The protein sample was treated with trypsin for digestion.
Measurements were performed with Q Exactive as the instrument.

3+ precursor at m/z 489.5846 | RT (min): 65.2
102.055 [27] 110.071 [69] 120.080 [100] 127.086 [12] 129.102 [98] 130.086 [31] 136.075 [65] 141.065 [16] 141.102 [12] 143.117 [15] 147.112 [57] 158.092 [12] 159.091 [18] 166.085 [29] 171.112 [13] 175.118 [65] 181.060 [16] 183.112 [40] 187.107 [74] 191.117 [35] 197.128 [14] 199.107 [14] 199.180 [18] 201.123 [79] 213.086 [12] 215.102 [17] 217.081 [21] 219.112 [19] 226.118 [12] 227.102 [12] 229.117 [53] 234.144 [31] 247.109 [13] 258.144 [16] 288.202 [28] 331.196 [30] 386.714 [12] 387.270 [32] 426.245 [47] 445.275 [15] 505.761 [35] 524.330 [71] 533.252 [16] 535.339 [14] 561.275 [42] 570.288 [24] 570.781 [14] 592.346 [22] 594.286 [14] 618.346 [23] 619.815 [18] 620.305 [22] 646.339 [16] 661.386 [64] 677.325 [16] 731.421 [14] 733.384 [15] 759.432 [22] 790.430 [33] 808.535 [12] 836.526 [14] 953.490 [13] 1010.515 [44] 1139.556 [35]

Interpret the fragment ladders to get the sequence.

Neutral mass 1465.732 Da (precursor m/z 489.5846, 3+).

The y series goes from the C-terminus, and its starting value is water plus a proton (19.018):
y1 175.118: +156.100 = R
y2 288.202: +113.084 = L/I
y3 387.270: +99.068 = V
y4 524.330: +137.060 = H
y5 661.386: +137.056 = H
y6 790.430: +129.044 = E
y7 953.490: +163.060 = Y
y8 1010.515: +57.025 = G
y9 1139.556: +129.041 = E
From the last y ion to the intact peptide (MH+): 327.18 = a gap, left open

From these steps alone: [327.18]EGYEHHVLR. Mass does not tell L from I, so L stands for either.

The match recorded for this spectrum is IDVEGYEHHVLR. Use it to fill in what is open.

IDV accounts for the 327.18 gap (calc. 327.179).
Whole peptide: calculated 1465.731 Da, measured 1465.732.

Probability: 0.99
Annotation: 175.118 is y1, 288.202 is y2, 387.270 is y3, 524.330 is y4, 661.386 is y5, 331.196 is y5++, 790.430 is y6, 953.490 is y7, 1010.515 is y8, 505.761 is y8++, 1139.556 is y9, 619.815 is y10++, 229.117 is b2, 158.092 is y1-NH3, 386.714 is y6-H2O++, 561.275 is y9-H2O++, 201.123 is a2, 187.107 is internal-DV-CO, 215.102 is internal-DV, 102.055 is imm(E), 110.071 is imm(H), 136.075 is imm(Y)